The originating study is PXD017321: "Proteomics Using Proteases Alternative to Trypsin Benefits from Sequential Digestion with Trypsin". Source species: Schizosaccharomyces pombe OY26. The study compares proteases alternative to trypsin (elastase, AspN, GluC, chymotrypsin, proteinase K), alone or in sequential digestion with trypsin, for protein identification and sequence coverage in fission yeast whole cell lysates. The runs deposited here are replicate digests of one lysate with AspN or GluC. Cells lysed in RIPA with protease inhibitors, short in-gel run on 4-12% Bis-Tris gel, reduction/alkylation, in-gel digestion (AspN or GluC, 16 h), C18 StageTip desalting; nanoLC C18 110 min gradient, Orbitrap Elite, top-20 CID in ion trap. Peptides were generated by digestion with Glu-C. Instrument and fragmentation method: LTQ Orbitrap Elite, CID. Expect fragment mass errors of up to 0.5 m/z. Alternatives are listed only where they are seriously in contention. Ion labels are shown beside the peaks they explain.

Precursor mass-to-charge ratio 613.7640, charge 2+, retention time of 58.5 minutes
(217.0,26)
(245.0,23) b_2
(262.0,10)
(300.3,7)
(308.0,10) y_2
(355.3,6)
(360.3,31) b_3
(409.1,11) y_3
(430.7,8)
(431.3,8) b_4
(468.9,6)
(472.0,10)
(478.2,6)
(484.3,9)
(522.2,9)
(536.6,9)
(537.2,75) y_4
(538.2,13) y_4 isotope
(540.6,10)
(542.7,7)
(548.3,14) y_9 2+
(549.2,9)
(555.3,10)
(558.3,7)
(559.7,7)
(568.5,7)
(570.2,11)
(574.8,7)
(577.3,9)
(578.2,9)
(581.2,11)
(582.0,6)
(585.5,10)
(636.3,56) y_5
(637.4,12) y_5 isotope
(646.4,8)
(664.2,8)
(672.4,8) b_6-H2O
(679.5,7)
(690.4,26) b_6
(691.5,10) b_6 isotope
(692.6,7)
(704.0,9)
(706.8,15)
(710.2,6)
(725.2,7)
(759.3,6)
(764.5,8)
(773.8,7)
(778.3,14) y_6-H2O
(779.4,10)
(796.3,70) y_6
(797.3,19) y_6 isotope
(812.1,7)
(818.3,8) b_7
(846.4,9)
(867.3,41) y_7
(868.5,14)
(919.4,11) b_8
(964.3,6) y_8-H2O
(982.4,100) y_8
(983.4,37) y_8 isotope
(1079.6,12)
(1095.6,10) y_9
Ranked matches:
1) MLDAC[Carbamidomethyl]VKTC[Carbamidomethyl]E - very strong
Chemical formula: C48H83N13O18S3; Precursor mass error: -0.5 ppm; Share of listed intensity explained: 62%; Cleavages seen: 8 of 9; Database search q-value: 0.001; Protein match: Phosphoglycerate kinase (pgk1, O60101); Residues: 352-361; Taxon: Schizosaccharomyces pombe; Observed mass: 1225.513 Da; Peptide ends: one end was not made by the enzyme; Residues the ladder does not order: C9-E10